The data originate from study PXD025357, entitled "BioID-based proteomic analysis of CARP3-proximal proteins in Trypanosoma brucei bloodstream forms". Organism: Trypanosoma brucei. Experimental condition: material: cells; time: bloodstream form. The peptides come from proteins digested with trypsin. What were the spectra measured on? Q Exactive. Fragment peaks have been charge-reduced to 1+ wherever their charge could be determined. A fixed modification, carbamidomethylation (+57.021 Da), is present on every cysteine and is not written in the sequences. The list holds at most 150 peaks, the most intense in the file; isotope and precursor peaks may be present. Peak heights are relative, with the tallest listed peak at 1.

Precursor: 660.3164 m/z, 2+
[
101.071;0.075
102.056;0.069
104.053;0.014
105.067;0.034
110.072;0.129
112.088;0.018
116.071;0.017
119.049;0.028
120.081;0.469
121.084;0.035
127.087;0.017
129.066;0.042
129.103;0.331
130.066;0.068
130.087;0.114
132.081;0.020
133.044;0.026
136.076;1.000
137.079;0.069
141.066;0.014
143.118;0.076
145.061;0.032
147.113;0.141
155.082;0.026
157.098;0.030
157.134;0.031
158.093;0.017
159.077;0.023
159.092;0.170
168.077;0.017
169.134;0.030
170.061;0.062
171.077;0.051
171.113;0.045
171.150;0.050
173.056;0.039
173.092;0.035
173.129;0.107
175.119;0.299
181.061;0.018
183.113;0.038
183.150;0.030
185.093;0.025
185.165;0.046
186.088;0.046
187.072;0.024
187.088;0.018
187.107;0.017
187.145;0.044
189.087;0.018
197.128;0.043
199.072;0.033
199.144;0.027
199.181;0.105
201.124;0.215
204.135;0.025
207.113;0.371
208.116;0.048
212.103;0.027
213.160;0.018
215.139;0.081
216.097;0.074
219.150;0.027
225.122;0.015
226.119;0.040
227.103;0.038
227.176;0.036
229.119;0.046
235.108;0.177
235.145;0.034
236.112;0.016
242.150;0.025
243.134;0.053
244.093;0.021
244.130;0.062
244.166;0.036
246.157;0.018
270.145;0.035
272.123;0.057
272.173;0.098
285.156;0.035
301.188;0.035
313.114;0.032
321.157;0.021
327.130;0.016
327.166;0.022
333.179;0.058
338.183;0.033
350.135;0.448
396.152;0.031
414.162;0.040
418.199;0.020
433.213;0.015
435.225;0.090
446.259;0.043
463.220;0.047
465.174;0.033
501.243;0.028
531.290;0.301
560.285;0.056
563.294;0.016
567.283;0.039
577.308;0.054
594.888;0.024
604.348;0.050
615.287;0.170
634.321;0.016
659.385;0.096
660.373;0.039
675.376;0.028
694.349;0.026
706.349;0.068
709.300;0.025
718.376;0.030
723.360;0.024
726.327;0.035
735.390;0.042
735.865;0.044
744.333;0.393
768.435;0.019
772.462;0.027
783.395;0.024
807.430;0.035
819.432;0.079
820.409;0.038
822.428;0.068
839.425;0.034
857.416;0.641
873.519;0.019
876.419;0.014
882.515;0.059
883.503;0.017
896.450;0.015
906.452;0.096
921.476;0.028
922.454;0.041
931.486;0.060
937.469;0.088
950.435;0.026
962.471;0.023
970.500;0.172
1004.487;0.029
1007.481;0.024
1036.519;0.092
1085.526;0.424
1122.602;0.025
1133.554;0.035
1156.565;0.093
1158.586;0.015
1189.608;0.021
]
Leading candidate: YADIIENYYR - 99%
Modifications: none | Molecular formula: C61H86N14O19 | Theoretical neutral mass: 1318.6194 Da | Backbone bonds with an ion: 9 of 9 | Protein match: CRAL-TRIO domain-containing protein (Tb08.28A12.360, Q57WJ6) | Residues: 246-255 | Organism: Trypanosoma brucei | Residues whose order the peaks leave open: none
Explained peaks: immonium Y 136.076, y(6) 857.416, b(3) 350.135, y(8) 1085.526, y(5) 744.333, a(2) 207.113, y(1) 175.119, int DI-CO 201.124, b(2) 235.108, y(7) 970.500, y(4) 615.287, int II-CO 199.181, y(9) 1156.565, a(4) 435.225, int IE-CO 215.139, int EN-CO 216.097, immonium E 102.056, immonium Y 13C 137.079, int IE 243.134, a(2) 13C 208.116, b(4) 463.220, int DI 229.119, int II 227.176, y(5)-H2O 726.327, y(2) 338.183, y(3) 501.243, int AD 187.072, int AD-CO 159.077, int EN 244.093, y(2)-NH3 321.157, immonium R-NH3 112.088, y(1)-NH3 158.093, b(2) 13C 236.112, int IE-H2O 225.122